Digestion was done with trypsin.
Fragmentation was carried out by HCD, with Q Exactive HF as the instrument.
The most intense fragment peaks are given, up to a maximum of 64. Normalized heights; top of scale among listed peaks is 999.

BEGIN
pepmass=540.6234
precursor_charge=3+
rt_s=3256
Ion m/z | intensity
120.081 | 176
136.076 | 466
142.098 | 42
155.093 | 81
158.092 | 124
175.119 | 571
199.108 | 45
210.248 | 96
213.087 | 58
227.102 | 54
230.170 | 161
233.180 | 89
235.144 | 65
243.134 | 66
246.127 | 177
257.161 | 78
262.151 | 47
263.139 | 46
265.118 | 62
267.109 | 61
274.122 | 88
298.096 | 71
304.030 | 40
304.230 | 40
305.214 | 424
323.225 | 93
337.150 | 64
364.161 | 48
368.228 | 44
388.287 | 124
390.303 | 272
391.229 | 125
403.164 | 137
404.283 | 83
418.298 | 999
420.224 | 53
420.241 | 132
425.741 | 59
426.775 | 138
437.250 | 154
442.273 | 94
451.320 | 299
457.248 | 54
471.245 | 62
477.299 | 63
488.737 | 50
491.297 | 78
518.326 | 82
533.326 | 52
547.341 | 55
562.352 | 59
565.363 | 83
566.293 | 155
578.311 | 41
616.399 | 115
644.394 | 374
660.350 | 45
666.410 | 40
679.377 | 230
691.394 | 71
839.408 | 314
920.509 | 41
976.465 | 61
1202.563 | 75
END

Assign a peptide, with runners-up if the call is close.
[TMTpro]-LPEHC[Carbamidomethyl]IEYVR
Certainty: firm, 99%

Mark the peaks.
418.298	b_1
175.119	y_1
136.076	imm Y
305.214	intact tag
644.394	b_3
839.408	y_6
390.303	a_1
679.377	y_5
246.127	internal C[Carbamidomethyl]I-CO
566.293	y_4
437.250	y_3
403.164	internal C[Carbamidomethyl]IE
391.229	b_4++
158.092	y_1-NH3
616.399	a_3
274.122	internal C[Carbamidomethyl]I
257.161	y_2-NH3
1202.563	y_9
298.096	internal HC[Carbamidomethyl]
243.134	internal IE
235.144	internal YV-CO
471.245	b_5++
267.109	internal EH
976.465	y_7
227.102	internal PE
420.224	y_3-NH3
488.737	y_7++
364.161	internal PEH
263.139	internal YV
199.108	internal PE-CO

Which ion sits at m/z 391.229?
At m/z 391.229: b_4++, corresponding to the first 4 residues (LPEH), charge 2+.

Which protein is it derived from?
NEDD8-activating enzyme E1 catalytic subunit (Uba3, Q99MI7), residues 245 to 254.